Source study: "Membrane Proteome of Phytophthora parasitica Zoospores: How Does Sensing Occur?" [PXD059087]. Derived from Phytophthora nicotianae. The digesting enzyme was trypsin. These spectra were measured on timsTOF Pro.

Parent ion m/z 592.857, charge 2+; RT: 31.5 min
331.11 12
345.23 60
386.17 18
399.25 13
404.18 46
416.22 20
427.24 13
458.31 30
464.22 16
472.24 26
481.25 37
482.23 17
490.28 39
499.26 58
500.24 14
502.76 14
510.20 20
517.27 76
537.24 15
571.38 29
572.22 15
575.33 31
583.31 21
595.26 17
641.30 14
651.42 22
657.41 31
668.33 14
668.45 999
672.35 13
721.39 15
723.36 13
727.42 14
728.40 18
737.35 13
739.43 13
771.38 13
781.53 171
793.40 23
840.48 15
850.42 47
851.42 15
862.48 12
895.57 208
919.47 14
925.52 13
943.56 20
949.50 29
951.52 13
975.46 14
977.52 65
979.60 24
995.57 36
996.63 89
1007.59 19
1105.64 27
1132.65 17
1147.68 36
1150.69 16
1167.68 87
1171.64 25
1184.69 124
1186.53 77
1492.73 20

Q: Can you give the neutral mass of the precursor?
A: A neutral mass of 1183.699 Da follows from (m/z − 1.00728) × 2.

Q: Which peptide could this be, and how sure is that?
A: TSTNLPLIGLR
Confidence: confident

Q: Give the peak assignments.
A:
m/z 345.23: y3
m/z 386.17: b4-H2O
m/z 404.18: b4
m/z 416.22: int. STNL
m/z 458.31: y4
m/z 499.26: b5-H2O
m/z 500.24: b5-NH3
m/z 517.27: b5
m/z 651.42: y6-NH3
m/z 668.45: y6
m/z 781.53: y7
m/z 840.48: b8
m/z 895.57: y8
m/z 979.60: y9-NH3
m/z 996.63: y9

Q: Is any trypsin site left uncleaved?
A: Zero missed sites.

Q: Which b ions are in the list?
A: b4, b5 and b8.

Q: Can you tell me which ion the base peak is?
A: The ion at m/z 668.45 is y6, corresponding to the last 6 residues (PLIGLR), charge 1+.

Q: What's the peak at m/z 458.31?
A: Ion: y4. m/z: 458.31. Corresponds to the last 4 residues (IGLR), charge 1+.